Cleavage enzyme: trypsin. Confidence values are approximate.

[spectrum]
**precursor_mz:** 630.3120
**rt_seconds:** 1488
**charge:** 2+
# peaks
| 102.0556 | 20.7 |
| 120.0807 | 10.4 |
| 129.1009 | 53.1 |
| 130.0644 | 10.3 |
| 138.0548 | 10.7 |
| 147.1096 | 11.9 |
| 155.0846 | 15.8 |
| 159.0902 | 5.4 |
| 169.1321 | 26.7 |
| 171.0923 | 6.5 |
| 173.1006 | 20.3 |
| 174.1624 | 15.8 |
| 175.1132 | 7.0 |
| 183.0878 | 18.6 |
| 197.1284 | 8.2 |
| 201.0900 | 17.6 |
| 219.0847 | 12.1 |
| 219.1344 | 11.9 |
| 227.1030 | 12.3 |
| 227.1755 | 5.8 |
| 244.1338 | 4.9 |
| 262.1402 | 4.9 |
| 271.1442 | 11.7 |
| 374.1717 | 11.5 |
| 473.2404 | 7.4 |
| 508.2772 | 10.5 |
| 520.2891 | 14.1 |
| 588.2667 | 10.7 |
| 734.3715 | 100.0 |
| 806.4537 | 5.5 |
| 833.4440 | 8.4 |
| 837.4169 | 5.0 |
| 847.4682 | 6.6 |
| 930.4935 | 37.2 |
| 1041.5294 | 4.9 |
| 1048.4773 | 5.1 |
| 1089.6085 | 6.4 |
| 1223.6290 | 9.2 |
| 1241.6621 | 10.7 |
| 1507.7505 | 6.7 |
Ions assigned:
y2 +DK 262.1402
y4 +FV 508.2772
y6 +PE 734.3715
y7 +V 833.4440
y8 +P 930.4935
b2 +EA 201.0900
y1-H2O 129.1009
y9-H2O 1041.5294
a1 102.0556
int. PEF 374.1717
int. VPEF 473.2404
int. PEFVD 588.2667
imm. F 120.0807
Best candidate: EAEPVPEFVDK
Estimated probability: 99%
Close rivals: none close
Elemental formula: C57H86N12O20
Calculated mass: 1258.6081 Da
Error: +1.0 ppm
Share of listed intensity explained: 51%
Backbone bonds with an ion: 6 of 10
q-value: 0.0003
Measured neutral mass: 1258.609 Da
Residues the ladder does not order: E1-A2, P6-E7, F8-V9, D10-K11